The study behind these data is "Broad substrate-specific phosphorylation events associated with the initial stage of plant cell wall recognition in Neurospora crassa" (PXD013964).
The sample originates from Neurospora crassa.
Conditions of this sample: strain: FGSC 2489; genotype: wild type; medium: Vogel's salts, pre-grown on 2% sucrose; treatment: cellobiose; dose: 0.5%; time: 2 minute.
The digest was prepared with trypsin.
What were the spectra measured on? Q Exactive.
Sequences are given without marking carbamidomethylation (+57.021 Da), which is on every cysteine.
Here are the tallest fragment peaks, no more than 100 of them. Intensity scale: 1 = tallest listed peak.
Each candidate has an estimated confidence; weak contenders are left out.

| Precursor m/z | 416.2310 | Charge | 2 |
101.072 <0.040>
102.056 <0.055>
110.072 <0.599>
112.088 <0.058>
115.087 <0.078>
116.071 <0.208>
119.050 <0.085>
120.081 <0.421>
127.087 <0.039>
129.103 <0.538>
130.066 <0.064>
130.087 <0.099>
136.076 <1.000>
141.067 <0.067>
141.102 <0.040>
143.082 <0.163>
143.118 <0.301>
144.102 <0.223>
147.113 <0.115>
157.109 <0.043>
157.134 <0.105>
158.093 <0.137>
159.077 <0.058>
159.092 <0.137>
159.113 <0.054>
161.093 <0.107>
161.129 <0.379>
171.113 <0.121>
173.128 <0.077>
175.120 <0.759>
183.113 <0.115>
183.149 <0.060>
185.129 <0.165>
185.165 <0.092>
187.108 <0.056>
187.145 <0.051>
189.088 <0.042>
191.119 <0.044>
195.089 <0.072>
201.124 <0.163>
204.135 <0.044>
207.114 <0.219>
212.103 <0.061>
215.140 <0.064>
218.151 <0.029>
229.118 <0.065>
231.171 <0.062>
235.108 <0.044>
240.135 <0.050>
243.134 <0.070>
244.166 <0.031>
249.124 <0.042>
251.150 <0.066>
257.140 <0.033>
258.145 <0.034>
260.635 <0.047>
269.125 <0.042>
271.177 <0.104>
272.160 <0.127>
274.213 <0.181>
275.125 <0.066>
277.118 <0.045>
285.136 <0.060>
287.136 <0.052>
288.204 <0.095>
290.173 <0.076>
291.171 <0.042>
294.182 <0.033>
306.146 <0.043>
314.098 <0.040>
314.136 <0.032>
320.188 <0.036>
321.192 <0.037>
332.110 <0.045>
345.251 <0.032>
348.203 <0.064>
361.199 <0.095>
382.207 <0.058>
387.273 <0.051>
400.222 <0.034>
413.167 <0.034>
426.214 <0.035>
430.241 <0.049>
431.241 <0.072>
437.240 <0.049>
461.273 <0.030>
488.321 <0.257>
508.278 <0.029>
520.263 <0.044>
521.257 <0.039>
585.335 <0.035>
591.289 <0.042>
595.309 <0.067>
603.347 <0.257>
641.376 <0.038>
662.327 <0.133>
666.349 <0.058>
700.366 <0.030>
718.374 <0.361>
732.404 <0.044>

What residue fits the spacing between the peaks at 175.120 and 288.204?
The interval measures 113.084 and matches leucine or isoleucine (L/I), residue mass 113.084.

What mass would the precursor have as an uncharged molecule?
830.447 Da. Working: subtract the proton mass 1.00728 from the m/z, then multiply by 2.

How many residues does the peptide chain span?
7 residues long.

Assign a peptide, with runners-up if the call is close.
IDDTVIR
P(correct): 0.99

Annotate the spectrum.
112.09: Imm-R-NH3, 157.11: y1-H2O, 158.09: y1-NH3, 175.12: y1, 201.12: a2, 229.12: b2, 271.18: y2-NH3, 288.20: y2, 314.10: int DDT-H2O, 332.11: int DDT, 387.27: y3, 488.32: y4, 585.34: y5-H2O, 603.35: y5, 700.37: y6-H2O, 718.37: y6

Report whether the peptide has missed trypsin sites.
It has none.

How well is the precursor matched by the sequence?
Taking 416.2322 as the calculated m/z, the error equals -2.8 ppm.

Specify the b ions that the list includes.
b2.

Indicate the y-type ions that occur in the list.
y1, y2, y3, y4, y5 and y6.